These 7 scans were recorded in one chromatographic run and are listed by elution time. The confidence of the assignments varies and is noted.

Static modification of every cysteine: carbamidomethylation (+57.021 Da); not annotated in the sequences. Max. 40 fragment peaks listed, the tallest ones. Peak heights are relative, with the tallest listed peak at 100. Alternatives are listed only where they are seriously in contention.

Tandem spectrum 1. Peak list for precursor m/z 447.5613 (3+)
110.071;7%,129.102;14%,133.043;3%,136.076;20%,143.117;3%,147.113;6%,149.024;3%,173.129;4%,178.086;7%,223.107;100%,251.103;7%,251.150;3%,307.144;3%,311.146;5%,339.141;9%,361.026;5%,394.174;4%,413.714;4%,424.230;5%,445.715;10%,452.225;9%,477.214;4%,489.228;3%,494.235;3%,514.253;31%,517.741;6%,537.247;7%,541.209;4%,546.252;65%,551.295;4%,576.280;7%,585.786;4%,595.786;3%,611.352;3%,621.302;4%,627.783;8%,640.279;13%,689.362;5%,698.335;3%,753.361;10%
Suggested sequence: VASSAHIEYHAR
Assignment confidence: 0.60
Also possible: none
Peak identities:
110.071;7% Imm-H,129.102;14% unassigned,133.043;3% unassigned,136.076;20% Imm-Y,143.117;3% a2,147.113;6% unassigned,149.024;3% unassigned,173.129;4% unassigned,178.086;7% unassigned,223.107;100% unassigned,251.103;7% unassigned,251.150;3% unassigned,307.144;3% unassigned,311.146;5% unassigned,339.141;9% unassigned,361.026;5% unassigned,394.174;4% unassigned,413.714;4% unassigned,424.230;5% unassigned,445.715;10% unassigned,452.225;9% unassigned,477.214;4% unassigned,489.228;3% unassigned,494.235;3% unassigned,514.253;31% unassigned,517.741;6% unassigned,537.247;7% unassigned,541.209;4% unassigned,546.252;65% unassigned,551.295;4% unassigned,576.280;7% unassigned,585.786;4% y10(2+),595.786;3% unassigned,611.352;3% unassigned,621.302;4% y11(2+),627.783;8% unassigned,640.279;13% unassigned,689.362;5% unassigned,698.335;3% unassigned,753.361;10% unassigned
Probably co-isolated: SYGGSHIVM(ox)SCK (3+, m/z 447.87): y1 147.113, b2 251.103, y2 307.144, y3 394.174, y4 541.209, y5 640.279, y6 753.361

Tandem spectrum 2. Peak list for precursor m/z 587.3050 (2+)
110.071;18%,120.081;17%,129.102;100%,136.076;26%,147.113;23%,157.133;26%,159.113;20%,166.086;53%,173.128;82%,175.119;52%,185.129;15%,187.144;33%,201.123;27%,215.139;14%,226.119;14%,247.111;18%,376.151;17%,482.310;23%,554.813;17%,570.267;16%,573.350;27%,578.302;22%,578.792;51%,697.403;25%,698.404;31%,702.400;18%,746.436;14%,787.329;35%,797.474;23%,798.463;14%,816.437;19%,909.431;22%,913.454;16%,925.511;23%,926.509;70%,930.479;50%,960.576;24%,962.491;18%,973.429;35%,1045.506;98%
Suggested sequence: KDNNEWLVR
Assignment confidence: 0.99
Also possible: none
Peak identities:
110.071;18% unassigned,120.081;17% unassigned,129.102;100% unassigned,136.076;26% unassigned,147.113;23% unassigned,157.133;26% unassigned,159.113;20% unassigned,166.086;53% unassigned,173.128;82% unassigned,175.119;52% y1,185.129;15% unassigned,187.144;33% unassigned,201.123;27% unassigned,215.139;14% unassigned,226.119;14% b2-H2O,247.111;18% unassigned,376.151;17% unassigned,482.310;23% unassigned,554.813;17% unassigned,570.267;16% unassigned,573.350;27% y4,578.302;22% p-H2O(2+),578.792;51% p-NH3(2+),697.403;25% unassigned,698.404;31% unassigned,702.400;18% y5,746.436;14% unassigned,787.329;35% unassigned,797.474;23% unassigned,798.463;14% unassigned,816.437;19% y6,909.431;22% unassigned,913.454;16% y7-NH3,925.511;23% unassigned,926.509;70% unassigned,930.479;50% y7,960.576;24% unassigned,962.491;18% unassigned,973.429;35% unassigned,1045.506;98% y8
Probably co-isolated: VM(ox)EVSQPPIR (2+, m/z 586.31): b2 247.111, b3 376.151, y4 482.310, y6 697.403, y8 925.511

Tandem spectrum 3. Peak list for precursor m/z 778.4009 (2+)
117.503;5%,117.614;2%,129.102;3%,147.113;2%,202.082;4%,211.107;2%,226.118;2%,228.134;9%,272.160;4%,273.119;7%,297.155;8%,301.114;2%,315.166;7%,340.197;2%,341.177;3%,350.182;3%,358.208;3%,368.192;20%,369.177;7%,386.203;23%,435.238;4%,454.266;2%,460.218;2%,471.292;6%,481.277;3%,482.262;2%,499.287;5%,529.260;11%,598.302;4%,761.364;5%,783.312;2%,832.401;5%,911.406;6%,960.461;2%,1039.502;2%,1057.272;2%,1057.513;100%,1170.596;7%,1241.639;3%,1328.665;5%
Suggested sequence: LNSAIPQAYYCKK
Assignment confidence: 0.99
Also possible: none
Peak identities:
117.503;5% unassigned,117.614;2% unassigned,129.102;3% y1-H2O,147.113;2% y1,202.082;4% internal NS,211.107;2% b2-NH3,226.118;2% internal PQ,228.134;9% b2,272.160;4% internal SAI,273.119;7% internal NSA,297.155;8% b3-H2O,301.114;2% unassigned,315.166;7% b3,340.197;2% unassigned,341.177;3% unassigned,350.182;3% unassigned,358.208;3% a4,368.192;20% b4-H2O,369.177;7% b4-NH3,386.203;23% b4,435.238;4% y3,454.266;2% unassigned,460.218;2% internal PQAY,471.292;6% a5,481.277;3% b5-H2O,482.262;2% b5-NH3,499.287;5% b5,529.260;11% y8(2+),598.302;4% y4,761.364;5% y5,783.312;2% internal PQAYYC,832.401;5% y6,911.406;6% unassigned,960.461;2% y7,1039.502;2% unassigned,1057.272;2% unassigned,1057.513;100% y8,1170.596;7% y9,1241.639;3% y10,1328.665;5% y11

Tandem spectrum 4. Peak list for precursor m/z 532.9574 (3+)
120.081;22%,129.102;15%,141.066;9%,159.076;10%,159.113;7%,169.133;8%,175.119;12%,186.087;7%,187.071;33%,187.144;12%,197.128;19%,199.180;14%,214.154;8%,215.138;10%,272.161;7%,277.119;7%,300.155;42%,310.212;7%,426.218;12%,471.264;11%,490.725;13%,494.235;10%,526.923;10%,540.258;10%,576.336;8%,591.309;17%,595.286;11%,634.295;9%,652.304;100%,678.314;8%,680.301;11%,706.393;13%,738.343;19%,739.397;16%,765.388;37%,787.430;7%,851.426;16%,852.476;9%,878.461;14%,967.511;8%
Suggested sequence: ANPNVLEEVVKQEK
Assignment confidence: 0.60
Also possible: none
Peak identities:
120.081;22% unassigned,129.102;15% y1-H2O,141.066;9% unassigned,159.076;10% unassigned,159.113;7% unassigned,169.133;8% unassigned,175.119;12% unassigned,186.087;7% b2,187.071;33% unassigned,187.144;12% unassigned,197.128;19% unassigned,199.180;14% unassigned,214.154;8% unassigned,215.138;10% unassigned,272.161;7% unassigned,277.119;7% unassigned,300.155;42% unassigned,310.212;7% unassigned,426.218;12% unassigned,471.264;11% y12(3+),490.725;13% unassigned,494.235;10% unassigned,526.923;10% unassigned,540.258;10% unassigned,576.336;8% unassigned,591.309;17% unassigned,595.286;11% unassigned,634.295;9% unassigned,652.304;100% unassigned,678.314;8% unassigned,680.301;11% unassigned,706.393;13% y12(2+),738.343;19% unassigned,739.397;16% unassigned,765.388;37% unassigned,787.430;7% unassigned,851.426;16% unassigned,852.476;9% unassigned,878.461;14% unassigned,967.511;8% unassigned

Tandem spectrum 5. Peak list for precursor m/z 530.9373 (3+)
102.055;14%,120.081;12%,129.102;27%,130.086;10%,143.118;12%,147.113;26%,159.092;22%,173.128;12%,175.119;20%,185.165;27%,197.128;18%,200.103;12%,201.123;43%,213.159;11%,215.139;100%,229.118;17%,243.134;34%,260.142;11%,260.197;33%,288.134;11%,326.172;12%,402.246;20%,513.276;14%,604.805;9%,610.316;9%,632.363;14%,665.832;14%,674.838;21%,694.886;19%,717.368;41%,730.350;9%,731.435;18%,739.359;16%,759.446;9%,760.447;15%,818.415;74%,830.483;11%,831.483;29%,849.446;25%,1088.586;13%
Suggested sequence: LEEMDEIVKEDLK
Assignment confidence: 0.99
Also possible: none
Peak identities:
102.055;14% Imm-E,120.081;12% unassigned,129.102;27% y1-H2O,130.086;10% y1-NH3,143.118;12% unassigned,147.113;26% y1,159.092;22% unassigned,173.128;12% unassigned,175.119;20% unassigned,185.165;27% unassigned,197.128;18% unassigned,200.103;12% unassigned,201.123;43% unassigned,213.159;11% unassigned,215.139;100% a2,229.118;17% unassigned,243.134;34% b2,260.142;11% unassigned,260.197;33% y2,288.134;11% unassigned,326.172;12% unassigned,402.246;20% unassigned,513.276;14% unassigned,604.805;9% unassigned,610.316;9% y10(2+),632.363;14% y5,665.832;14% y11-H2O(2+),674.838;21% y11(2+),694.886;19% unassigned,717.368;41% unassigned,730.350;9% y12-H2O(2+),731.435;18% y6,739.359;16% y12(2+),759.446;9% unassigned,760.447;15% unassigned,818.415;74% unassigned,830.483;11% unassigned,831.483;29% unassigned,849.446;25% unassigned,1088.586;13% y9

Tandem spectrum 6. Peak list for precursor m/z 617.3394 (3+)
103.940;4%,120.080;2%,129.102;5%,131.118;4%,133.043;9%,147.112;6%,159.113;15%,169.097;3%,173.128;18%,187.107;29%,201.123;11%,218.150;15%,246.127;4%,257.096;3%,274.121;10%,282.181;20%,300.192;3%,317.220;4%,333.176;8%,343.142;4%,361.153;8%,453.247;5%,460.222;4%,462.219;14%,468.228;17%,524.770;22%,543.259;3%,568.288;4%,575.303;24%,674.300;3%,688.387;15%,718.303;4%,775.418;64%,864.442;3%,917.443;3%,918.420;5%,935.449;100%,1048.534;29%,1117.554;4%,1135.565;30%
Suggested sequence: KTTDLINTVAVAAGSNFK
Assignment confidence: 0.60
Also possible: none
Peak identities:
103.940;4% unassigned,120.080;2% Imm-F,129.102;5% y1-H2O,131.118;4% unassigned,133.043;9% unassigned,147.112;6% y1,159.113;15% unassigned,169.097;3% unassigned,173.128;18% unassigned,187.107;29% unassigned,201.123;11% unassigned,218.150;15% unassigned,246.127;4% unassigned,257.096;3% unassigned,274.121;10% unassigned,282.181;20% unassigned,300.192;3% unassigned,317.220;4% unassigned,333.176;8% unassigned,343.142;4% unassigned,361.153;8% unassigned,453.247;5% unassigned,460.222;4% unassigned,462.219;14% unassigned,468.228;17% unassigned,524.770;22% unassigned,543.259;3% unassigned,568.288;4% unassigned,575.303;24% unassigned,674.300;3% unassigned,688.387;15% unassigned,718.303;4% unassigned,775.418;64% y8-H2O,864.442;3% y9,917.443;3% unassigned,918.420;5% unassigned,935.449;100% unassigned,1048.534;29% unassigned,1117.554;4% unassigned,1135.565;30% unassigned
Probably co-isolated: VSICSIIEDAK (2+, m/z 617.82): b2 187.107, y2 218.150, b3 300.192, y3 333.176, b4 460.222, y4 462.219, y5 575.303, y6 688.387, y8 935.449, y9 1048.534, y10 1135.565

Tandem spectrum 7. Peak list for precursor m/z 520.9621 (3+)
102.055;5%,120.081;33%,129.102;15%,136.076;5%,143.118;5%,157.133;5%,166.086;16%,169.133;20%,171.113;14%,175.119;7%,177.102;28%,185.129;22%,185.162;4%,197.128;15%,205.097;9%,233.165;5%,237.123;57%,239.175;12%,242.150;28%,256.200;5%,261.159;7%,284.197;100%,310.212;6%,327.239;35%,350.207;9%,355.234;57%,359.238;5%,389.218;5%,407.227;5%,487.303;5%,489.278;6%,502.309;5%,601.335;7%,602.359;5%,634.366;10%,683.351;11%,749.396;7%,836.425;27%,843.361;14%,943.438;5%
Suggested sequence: QFEVVKEVISNIR
Assignment confidence: 0.90
Also possible: none
Peak identities:
102.055;5% Imm-E,120.081;33% Imm-F,129.102;15% unassigned,136.076;5% unassigned,143.118;5% unassigned,157.133;5% unassigned,166.086;16% unassigned,169.133;20% unassigned,171.113;14% unassigned,175.119;7% y1,177.102;28% unassigned,185.129;22% unassigned,185.162;4% unassigned,197.128;15% unassigned,205.097;9% unassigned,233.165;5% unassigned,237.123;57% unassigned,239.175;12% unassigned,242.150;28% unassigned,256.200;5% unassigned,261.159;7% unassigned,284.197;100% unassigned,310.212;6% unassigned,327.239;35% unassigned,350.207;9% unassigned,355.234;57% unassigned,359.238;5% unassigned,389.218;5% unassigned,407.227;5% y7-NH3(2+),487.303;5% unassigned,489.278;6% y4,502.309;5% unassigned,601.335;7% unassigned,602.359;5% y5,634.366;10% y11-H2O(2+),683.351;11% unassigned,749.396;7% unassigned,836.425;27% unassigned,843.361;14% unassigned,943.438;5% unassigned

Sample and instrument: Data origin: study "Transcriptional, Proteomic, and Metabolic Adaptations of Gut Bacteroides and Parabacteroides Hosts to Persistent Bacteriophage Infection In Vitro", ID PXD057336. The study asks how gut Bacteroides and Parabacteroides hosts adapt to persistent phage infection (crAss-like and other phages), allowing phage and host to coexist. Four phage-host pairs were serially co-cultured with phage, or without phage as controls, for 5 days in FAB medium, with 4 biological replicates each. Cell pellets and culture supernatants were collected at mid-log phase on day 5 for proteomics. The proteins were cleaved with trypsin. The spectra come from Orbitrap Exploris 480, and fragmentation was by HCD.